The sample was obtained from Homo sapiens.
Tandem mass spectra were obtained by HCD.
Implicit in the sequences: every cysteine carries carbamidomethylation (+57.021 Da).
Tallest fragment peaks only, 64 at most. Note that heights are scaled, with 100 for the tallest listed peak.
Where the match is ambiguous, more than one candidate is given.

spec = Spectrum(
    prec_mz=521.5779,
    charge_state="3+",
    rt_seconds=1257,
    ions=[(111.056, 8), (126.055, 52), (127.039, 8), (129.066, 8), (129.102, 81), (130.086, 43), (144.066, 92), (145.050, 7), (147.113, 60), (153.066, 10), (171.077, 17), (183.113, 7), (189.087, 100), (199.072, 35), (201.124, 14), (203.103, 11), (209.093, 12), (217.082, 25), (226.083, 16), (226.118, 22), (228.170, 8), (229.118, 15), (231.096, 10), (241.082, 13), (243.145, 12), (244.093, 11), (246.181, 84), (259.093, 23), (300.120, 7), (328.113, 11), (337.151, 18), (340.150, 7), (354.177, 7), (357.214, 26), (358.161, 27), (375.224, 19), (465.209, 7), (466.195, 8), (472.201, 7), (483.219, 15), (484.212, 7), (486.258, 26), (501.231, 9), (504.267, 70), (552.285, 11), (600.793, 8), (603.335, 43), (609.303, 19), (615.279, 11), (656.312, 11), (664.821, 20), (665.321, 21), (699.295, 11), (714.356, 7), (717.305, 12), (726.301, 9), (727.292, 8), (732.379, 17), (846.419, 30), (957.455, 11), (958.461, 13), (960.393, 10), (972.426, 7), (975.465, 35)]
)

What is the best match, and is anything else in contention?
- DTENKENEVEEVK (prob. 0.99)

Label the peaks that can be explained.
129.102 [y1-H2O], 130.086 [y1-NH3], 147.113 [y1], 189.087 [a2], 199.072 [b2-H2O], 201.124 [int(EV-CO)], 203.103 [int(TE-CO)], 217.082 [b2], 226.083 [int(EN-H2O)], 228.170 [y2-H2O], 229.118 [int(EV)], 231.096 [int(TE)], 241.082 [int(EE-H2O)], 243.145 [int(NK)], 244.093 [int(EN)], 246.181 [y2], 259.093 [int(EE)], 328.113 [b3-H2O], 340.150 [int(EVE-H2O)], 357.214 [y3-H2O], 358.161 [int(EVE)], 375.224 [y3], 472.201 [int(ENEV)], 486.258 [y4-H2O], 501.231 [int(ENKE)], 504.267 [y4], 552.285 [y9++], 600.793 [y10-NH3++], 603.335 [y5], 609.303 [y10++], 664.821 [y11-H2O++], 665.321 [y11-H2O++ iso1], 699.295 [b6-H2O], 717.305 [b6], 732.379 [y6], 846.419 [y7], 957.455 [y8-H2O], 958.461 [y8-H2O iso1], 960.393 [b8], 975.465 [y8]

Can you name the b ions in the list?
b2, b6 and b8.

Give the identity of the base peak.
m/z: 189.087 | Ion: a2 | Description: the first 2 residues (DT), charge 1+, minus CO

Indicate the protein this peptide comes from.
SERPINE1 mRNA-binding protein 1 (SERBP1, Q8NC51), residues 269 to 281.

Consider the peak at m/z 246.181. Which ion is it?
Assignment for m/z 246.181: y2, i.e. the last 2 residues (VK), charge 1+.